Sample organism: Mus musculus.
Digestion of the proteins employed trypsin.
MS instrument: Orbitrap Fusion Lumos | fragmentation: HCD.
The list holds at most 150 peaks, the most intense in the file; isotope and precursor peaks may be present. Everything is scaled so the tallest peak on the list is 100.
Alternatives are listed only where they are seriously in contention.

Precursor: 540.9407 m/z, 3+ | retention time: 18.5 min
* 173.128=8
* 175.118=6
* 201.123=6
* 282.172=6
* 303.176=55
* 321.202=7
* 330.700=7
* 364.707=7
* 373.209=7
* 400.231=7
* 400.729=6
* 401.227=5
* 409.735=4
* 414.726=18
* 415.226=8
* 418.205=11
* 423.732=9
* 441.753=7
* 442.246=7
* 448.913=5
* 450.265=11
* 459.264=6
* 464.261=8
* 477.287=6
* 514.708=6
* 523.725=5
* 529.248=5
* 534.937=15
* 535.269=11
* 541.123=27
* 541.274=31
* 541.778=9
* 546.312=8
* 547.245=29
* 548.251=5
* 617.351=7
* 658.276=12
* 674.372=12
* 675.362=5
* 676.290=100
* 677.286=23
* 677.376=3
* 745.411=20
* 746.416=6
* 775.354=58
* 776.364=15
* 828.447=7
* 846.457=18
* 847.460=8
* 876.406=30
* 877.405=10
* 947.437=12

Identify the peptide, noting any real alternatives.
#1 RFK(gg)QATVEEDQR | confident

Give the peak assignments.
y5 676.290
y6 775.354
y2 303.176
y7 876.406
y4 547.245
b5 745.411
b6-H2O(2+) 414.726
b6 846.457
precursor-H2O(3+) 534.937
y6 13C 776.364
b4 674.372
y8 947.437
y5-H2O 658.276
precursor-H2O(3+) 13C 535.269
y3 418.205
y7 13C 877.405
b6(2+) 423.732
int(TV-CO) 173.128
b6 13C 847.460
b3 546.312
b6-H2O(2+) 13C 415.226
b7-H2O(2+) 464.261
b6-H2O 828.447
b5(2+) 373.209
y1 175.118
int(TV) 201.123
b5 13C 746.416
y9-H2O(2+) 529.248
y4 13C 548.251

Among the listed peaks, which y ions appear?
y1, y2, y3, y4, y5, y6, y7 and y8.